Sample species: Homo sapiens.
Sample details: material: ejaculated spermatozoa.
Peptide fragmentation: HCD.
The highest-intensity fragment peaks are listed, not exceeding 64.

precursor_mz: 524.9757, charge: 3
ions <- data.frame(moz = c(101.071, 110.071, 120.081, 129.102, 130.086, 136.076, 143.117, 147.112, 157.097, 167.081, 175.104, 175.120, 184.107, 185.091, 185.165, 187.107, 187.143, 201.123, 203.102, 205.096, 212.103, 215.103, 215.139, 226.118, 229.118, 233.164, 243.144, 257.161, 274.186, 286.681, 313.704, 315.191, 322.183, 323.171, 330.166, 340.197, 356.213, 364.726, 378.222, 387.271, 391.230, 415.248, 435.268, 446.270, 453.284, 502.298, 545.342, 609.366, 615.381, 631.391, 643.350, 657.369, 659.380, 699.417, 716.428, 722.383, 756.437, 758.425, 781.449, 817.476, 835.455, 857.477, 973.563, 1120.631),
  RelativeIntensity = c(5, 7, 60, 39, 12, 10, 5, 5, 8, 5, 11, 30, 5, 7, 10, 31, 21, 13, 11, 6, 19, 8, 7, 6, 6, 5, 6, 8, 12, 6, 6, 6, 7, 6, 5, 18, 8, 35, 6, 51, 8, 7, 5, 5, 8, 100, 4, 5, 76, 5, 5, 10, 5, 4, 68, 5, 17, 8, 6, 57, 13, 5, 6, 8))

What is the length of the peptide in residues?
Residue count: 14.

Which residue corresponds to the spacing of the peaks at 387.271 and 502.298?
The gap comes to 115.027. The residue that fits is aspartate (D), residue mass 115.027.

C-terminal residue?
It is arginine (R).

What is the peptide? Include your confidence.
PNKIFGVTTLDIVR
Estimated probability: 99%

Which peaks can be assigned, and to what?
imm(F)	120.081
internal GV-28	129.102
internal GV	157.097
y1	175.120
a2	184.107
internal TT-18	185.091
internal TL-28	187.143
internal VT	201.123
internal TT	203.102
internal FG	205.096
b2	212.103
internal TL	215.139
internal LD	229.118
internal NK	243.144
y2-17	257.161
y2	274.186
b3-18	322.183
b3-17	323.171
internal TLD	330.166
b3	340.197
y3	387.271
b4-18	435.268
b4	453.284
y4	502.298
y5	615.381
b6	657.369
y6	716.428
b7	756.437
y7	817.476
b8	857.477
y9	973.563
y10	1120.631